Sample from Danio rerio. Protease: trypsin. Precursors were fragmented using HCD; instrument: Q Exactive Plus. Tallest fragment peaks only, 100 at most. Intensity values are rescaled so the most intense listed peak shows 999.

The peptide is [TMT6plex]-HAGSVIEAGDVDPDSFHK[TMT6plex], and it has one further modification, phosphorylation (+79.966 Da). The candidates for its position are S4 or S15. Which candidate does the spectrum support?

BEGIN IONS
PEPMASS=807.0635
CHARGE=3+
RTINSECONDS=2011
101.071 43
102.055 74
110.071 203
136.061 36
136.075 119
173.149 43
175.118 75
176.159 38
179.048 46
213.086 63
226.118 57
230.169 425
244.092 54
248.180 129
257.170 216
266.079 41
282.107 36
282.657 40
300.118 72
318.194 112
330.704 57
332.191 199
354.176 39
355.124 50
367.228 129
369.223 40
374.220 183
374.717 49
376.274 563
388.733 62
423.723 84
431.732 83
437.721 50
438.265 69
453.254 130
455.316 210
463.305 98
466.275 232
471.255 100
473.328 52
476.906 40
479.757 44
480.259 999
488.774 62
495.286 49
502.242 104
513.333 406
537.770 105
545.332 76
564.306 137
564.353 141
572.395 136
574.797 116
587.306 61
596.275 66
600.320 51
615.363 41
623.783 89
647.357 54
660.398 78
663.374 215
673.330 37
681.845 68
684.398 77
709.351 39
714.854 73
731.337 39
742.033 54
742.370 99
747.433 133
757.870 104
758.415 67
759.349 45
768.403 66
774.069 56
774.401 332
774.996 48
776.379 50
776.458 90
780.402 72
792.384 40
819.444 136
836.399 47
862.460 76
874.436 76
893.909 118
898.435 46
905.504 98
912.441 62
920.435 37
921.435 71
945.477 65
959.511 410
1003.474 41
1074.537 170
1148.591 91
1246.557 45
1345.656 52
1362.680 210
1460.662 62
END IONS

S4 fits y4^2+ at 374.220, y6^2+ at 480.259 and y6 at 959.511; the alternative, S15, fails to. The peptide is [TMT6plex]-HAGS[Phospho]VIEAGDVDPDSFHK[TMT6plex], with the modification on S4.

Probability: 99%
Annotated peaks:
y1 +K[TMT6plex]: 376.274
y2 +H: 513.333
y2^2+: 257.170
y3 +F: 660.398
y3^2+: 330.704
y4 +S: 747.433
y4^2+: 374.220
y5 +D: 862.460
y5^2+: 431.732
y6 +P: 959.511
y6^2+: 480.259
y8^2+ +VD: 587.306
b1 +[TMT6plex]-H: 367.228
b2 +A: 438.265
b3 +G: 495.286
b6 +S[Phospho]VI: 874.436
b6^2+: 437.721
b7 +E: 1003.474
b7^2+: 502.242
b10 +AGD: 1246.557
b10^2+: 623.783
b12 +VD: 1460.662
y6-H2O^2+: 471.255
b4-H3PO4: 564.306
b4-H3PO4^2+: 282.657
b5-H3PO4: 663.374
b5-H3PO4^2+: 332.191
b6-H3PO4: 776.458
b6-H3PO4^2+: 388.733
b7-H3PO4: 905.504
b7-H3PO4^2+: 453.254
b8-H3PO4^2+: 488.774
b10-H3PO4: 1148.591
b10-H3PO4^2+: 574.797
b12-H3PO4: 1362.680
b12-H3PO4^2+: 681.845
precursor-H3PO4^3+: 774.401
DP internal: 213.086
AGD internal: 244.092
PDS-H2O internal: 282.107
PDS internal: 300.118
imm E: 102.055
imm H: 110.071
intact tag: 230.169